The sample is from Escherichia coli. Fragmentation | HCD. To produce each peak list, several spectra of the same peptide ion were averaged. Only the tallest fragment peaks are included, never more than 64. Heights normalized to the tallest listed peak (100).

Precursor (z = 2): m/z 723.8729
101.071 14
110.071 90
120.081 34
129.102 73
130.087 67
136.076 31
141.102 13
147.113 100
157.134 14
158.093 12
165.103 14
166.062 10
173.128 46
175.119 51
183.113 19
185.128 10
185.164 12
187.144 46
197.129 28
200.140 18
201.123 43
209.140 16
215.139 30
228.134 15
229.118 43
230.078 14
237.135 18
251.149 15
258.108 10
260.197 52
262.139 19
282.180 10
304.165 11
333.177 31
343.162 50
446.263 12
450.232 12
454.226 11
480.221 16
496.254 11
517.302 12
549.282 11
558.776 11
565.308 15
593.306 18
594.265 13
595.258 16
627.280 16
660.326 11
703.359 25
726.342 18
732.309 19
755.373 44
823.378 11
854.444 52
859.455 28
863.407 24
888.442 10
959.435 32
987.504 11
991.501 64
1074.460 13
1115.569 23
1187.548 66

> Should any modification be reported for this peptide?
Yes, this peptide carries a sodium ion in place of a proton on D11.

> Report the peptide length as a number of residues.
13 residues.

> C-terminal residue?
The residue is lysine (K).

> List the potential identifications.
1. LDNLHVAMVGDLK + a sodium ion in place of a proton (+21.982 Da) (site open)	99%

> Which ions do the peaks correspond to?
H immonium 110.071; y1-H2O 129.102; y1-NH3 130.087; y1 147.113; internal NL-CO 200.140; a2 201.123; internal HV-CO 209.140; internal NL 228.134; b2 229.118; internal DN 230.078; internal HV 237.135; internal LH 251.149; y2 260.197; b3 343.162; y4 454.226; internal DNLH 480.221; y9^2+ 496.254; a5 565.308; b5 593.306; y7 755.373; y8 854.444; y9 991.501; b11 1187.548

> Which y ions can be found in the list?
y1, y2, y4, y7, y8 and y9.

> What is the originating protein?
Aspartate carbamoyltransferase catalytic subunit (pyrB, P0A786), residues 153 to 165.

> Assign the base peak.
It is y1 at m/z 147.113: the last residue (K), charge 1+.